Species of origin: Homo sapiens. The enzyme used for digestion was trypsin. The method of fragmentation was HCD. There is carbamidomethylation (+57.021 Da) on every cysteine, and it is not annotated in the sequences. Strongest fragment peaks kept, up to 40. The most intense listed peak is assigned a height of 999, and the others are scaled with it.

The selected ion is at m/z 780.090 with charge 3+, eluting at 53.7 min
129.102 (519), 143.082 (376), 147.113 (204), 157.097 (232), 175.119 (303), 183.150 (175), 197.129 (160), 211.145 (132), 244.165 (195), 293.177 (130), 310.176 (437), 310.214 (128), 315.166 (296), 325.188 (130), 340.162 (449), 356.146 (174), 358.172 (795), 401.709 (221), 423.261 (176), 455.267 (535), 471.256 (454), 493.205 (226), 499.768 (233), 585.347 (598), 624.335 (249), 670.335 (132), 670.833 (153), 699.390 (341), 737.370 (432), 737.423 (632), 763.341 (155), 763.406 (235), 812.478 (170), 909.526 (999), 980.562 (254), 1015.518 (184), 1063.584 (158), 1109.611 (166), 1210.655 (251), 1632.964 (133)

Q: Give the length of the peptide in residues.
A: A total of 21 residues.

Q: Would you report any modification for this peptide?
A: Yes, the peptide is modified: carbamylation on the N-terminus.

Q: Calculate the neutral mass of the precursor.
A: The expression (m/z − 1.00728) × 3 evaluates to 2337.248 Da.

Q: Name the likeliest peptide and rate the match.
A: [Carbamyl]-VAPEEHPVLLTEAPLNPKANR, probability 0.99

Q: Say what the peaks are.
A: y8 909.53 | y5 585.35 | y8++ 455.27 | b1 143.08 | y6 699.39 | y1 175.12 | y9 980.56 | y11 1210.66 | internal-PEEH 493.21 | b9 1015.52 | internal-PEE 356.15 | y7 812.48 | y10 1109.61 | internal-PLN 325.19 | y5++ 293.18 | internal-PVL 310.21

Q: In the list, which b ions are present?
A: b1 and b9.

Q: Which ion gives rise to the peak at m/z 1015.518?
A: mz=1015.518; ion=b9; description=the first 9 residues (VAPEEHPVL), charge 1+